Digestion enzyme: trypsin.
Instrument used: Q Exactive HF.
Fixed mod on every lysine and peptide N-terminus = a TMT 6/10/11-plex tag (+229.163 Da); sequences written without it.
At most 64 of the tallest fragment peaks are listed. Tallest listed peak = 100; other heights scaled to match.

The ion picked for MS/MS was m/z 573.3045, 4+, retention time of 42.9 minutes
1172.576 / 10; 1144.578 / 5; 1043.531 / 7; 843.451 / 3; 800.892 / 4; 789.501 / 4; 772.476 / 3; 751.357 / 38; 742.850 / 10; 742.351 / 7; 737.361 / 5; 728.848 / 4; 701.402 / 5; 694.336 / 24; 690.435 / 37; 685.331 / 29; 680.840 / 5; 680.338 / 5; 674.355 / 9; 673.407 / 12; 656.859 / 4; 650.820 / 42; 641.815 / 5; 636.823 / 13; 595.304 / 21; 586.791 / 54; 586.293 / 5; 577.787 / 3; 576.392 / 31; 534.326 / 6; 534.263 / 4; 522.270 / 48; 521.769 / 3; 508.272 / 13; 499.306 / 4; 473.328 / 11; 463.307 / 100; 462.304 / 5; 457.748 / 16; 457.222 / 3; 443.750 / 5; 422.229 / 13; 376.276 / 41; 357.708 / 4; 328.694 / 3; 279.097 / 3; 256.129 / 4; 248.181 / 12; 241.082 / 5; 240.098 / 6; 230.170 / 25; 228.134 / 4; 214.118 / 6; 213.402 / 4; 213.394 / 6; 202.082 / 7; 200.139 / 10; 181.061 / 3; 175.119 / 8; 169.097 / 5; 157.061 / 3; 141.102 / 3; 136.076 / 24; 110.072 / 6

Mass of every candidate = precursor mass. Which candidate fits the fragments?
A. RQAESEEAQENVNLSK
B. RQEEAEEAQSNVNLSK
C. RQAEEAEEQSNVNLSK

The answer is C. The matched b and y ions number 10 for A, 13 for B and 17 for C.

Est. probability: 0.99
Interpreted peaks:
| m/z | ion |
|---|---|
| 376.276 | y1 |
| 463.307 | y2 |
| 576.392 | y3 |
| 690.435 | y4 |
| 789.501 | y5 |
| 357.708 | b4²⁺ |
| 843.451 | b5 |
| 422.229 | b5²⁺ |
| 457.748 | b6²⁺ |
| 1043.531 | b7 |
| 522.270 | b7²⁺ |
| 1172.576 | b8 |
| 586.791 | b8²⁺ |
| 650.820 | b9²⁺ |
| 694.336 | b10²⁺ |
| 751.357 | b11²⁺ |
| 800.892 | b12²⁺ |
| 673.407 | y4-NH3 |
| 772.476 | y5-NH3 |
| 577.787 | b8-H2O²⁺ |
| 641.815 | b9-H2O²⁺ |
| 685.331 | b10-H2O²⁺ |
| 742.351 | b11-H2O²⁺ |
| 742.850 | b11-NH3²⁺ |
| 1144.578 | a8 |
| 200.139 | internal NL-CO |
| 202.082 | internal SN |
| 214.118 | internal NV |
| 228.134 | internal NL |
| 230.170 | intact tag |